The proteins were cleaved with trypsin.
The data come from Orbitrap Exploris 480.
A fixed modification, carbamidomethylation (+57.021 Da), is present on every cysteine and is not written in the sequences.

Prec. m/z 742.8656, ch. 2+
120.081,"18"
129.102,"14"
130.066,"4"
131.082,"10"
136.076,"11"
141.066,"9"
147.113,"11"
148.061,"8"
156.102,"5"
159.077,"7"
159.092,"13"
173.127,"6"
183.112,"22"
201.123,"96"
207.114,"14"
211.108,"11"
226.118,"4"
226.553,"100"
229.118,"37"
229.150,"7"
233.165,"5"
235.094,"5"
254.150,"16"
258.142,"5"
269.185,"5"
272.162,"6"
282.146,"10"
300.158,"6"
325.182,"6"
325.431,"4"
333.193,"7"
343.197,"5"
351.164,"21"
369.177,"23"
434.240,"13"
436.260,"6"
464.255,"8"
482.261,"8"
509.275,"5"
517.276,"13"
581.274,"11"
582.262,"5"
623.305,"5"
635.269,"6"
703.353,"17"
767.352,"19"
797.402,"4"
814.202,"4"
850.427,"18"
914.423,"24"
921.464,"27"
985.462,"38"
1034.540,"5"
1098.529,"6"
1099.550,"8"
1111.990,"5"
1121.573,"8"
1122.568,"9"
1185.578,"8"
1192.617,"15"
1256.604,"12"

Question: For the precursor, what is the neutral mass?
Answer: The neutral mass is 1483.717 Da, from (m/z − 1.00728) × 2.

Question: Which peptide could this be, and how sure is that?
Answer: EVASLAFWM(ox)TWK
Confidence in the match: 99%

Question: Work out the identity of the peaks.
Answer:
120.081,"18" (imm(F))
129.102,"14" (y1-H2O)
130.066,"4" (?)
131.082,"10" (int(AS-CO))
136.076,"11" (?)
141.066,"9" (int(AS-H2O))
147.113,"11" (y1)
148.061,"8" (?)
156.102,"5" (?)
159.077,"7" (int(AS))
159.092,"13" (imm(W))
173.127,"6" (?)
183.112,"22" (?)
201.123,"96" (a2)
207.114,"14" (?)
211.108,"11" (b2-H2O)
226.118,"4" (?)
226.553,"100" (?)
229.118,"37" (b2)
229.150,"7" (?)
233.165,"5" (?)
235.094,"5" (?)
254.150,"16" (?)
258.142,"5" (?)
269.185,"5" (?)
272.162,"6" (a3)
282.146,"10" (b3-H2O)
300.158,"6" (b3)
325.182,"6" (?)
325.431,"4" (?)
333.193,"7" (y2)
343.197,"5" (int(ASLA))
351.164,"21" (?)
369.177,"23" (b4-H2O)
434.240,"13" (y3)
436.260,"6" (?)
464.255,"8" (?)
482.261,"8" (b5-H2O)
509.275,"5" (?)
517.276,"13" (y4-CH4SO)
581.274,"11" (y4)
582.262,"5" (?)
623.305,"5" (?)
635.269,"6" (?)
703.353,"17" (y5-CH4SO)
767.352,"19" (y5)
797.402,"4" (?)
814.202,"4" (?)
850.427,"18" (y6-CH4SO)
914.423,"24" (y6)
921.464,"27" (y7-CH4SO)
985.462,"38" (y7)
1034.540,"5" (y8-CH4SO)
1098.529,"6" (?)
1099.550,"8" (?)
1111.990,"5" (?)
1121.573,"8" (y9-CH4SO)
1122.568,"9" (y9-CH4SO 13C)
1185.578,"8" (y9)
1192.617,"15" (y10-CH4SO)
1256.604,"12" (y10)